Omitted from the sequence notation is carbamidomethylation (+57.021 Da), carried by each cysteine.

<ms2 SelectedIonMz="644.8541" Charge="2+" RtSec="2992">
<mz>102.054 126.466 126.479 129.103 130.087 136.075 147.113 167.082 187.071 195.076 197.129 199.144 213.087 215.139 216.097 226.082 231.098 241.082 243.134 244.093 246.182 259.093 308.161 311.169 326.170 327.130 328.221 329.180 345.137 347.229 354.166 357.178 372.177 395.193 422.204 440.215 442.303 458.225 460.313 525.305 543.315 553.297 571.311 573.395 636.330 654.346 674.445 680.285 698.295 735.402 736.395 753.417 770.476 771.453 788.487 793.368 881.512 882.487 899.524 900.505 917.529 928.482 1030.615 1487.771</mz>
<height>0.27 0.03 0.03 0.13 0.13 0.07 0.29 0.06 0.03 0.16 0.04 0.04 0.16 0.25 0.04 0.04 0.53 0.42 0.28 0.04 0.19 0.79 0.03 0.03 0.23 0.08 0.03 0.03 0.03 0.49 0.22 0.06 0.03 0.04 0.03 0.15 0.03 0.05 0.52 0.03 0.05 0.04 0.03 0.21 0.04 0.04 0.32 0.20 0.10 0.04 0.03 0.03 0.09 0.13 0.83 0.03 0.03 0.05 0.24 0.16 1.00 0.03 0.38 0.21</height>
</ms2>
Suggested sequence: EEIENTILTVK (confident)
Error: +1.1 ppm
Explained intensity: 79%
Protein match: Amine oxidase (SMACR_00731, A0A8S9A3S4)
Location: 18-28
Species: Sordaria macrospora
Measured neutral mass: 1287.694 Da
Order not shown by the fragments: none
Peaks accounted for:
mz,ion
917.529,y8
788.487,y7
259.093,b2
231.098,a2
460.313,y4
347.229,y3
241.082,b2-H2O
1030.615,y9
674.445,y6
147.113,y1
243.134,int. EI
102.054,a1
215.139,int. TI
899.524,y8-H2O
354.166,b3-H2O
573.395,y5
246.182,y2
900.505,y8-NH3
129.103,y1-H2O
130.087,y1-NH3
698.295,b6-H2O
770.476,y7-H2O
357.178,int. IEN
458.225,int. IENT
244.093,int. EN
197.129,int. TI-H2O
216.097,int. NT
226.082,int. EN-H2O
442.303,y4-H2O
328.221,int. TIL
329.180,int. NTI
311.169,int. NTI-H2O
372.177,b3

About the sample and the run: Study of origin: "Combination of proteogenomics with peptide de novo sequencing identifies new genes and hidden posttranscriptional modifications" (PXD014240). The sample was taken from Sordaria macrospora. Enzyme used for proteolysis: trypsin.